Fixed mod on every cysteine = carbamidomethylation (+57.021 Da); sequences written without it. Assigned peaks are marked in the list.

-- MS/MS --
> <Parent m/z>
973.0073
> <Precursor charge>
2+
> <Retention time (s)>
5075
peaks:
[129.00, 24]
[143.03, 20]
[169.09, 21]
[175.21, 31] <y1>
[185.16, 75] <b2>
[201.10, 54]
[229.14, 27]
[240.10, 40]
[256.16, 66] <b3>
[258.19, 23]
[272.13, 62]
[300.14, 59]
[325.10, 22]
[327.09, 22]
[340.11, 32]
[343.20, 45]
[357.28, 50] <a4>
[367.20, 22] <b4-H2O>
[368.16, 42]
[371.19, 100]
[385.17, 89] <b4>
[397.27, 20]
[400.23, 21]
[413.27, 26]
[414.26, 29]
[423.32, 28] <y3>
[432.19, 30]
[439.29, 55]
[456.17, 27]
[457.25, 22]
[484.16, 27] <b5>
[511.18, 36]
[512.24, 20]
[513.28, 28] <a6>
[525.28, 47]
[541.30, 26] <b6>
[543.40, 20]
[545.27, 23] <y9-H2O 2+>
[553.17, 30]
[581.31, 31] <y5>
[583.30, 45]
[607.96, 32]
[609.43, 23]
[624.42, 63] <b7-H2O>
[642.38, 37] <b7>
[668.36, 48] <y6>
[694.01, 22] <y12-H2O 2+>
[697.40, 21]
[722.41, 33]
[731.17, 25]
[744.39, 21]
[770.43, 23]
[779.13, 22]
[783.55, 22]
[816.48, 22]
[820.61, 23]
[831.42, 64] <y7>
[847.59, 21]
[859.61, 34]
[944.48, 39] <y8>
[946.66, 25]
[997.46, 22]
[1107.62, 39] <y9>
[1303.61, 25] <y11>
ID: IAAEVGTPVYIYSASTFR
Posterior probability: 99%
Mods: none | Intensity explained: 37% | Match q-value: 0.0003 | Precursor neutral mass: 1944.000 Da | Order not fixed by the main ion series: I1-A2, P8-V9, A14-S15, T16-F17

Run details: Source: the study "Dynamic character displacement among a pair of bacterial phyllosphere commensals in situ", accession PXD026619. The study's record names Rhizobium sp. Leaf68 and Sphingomonas sp. Leaf257. Proteolysis was carried out with trypsin. Instrument: Orbitrap Fusion (fragmentation by HCD). The fragment scans are low resolution (about ±0.5 m/z).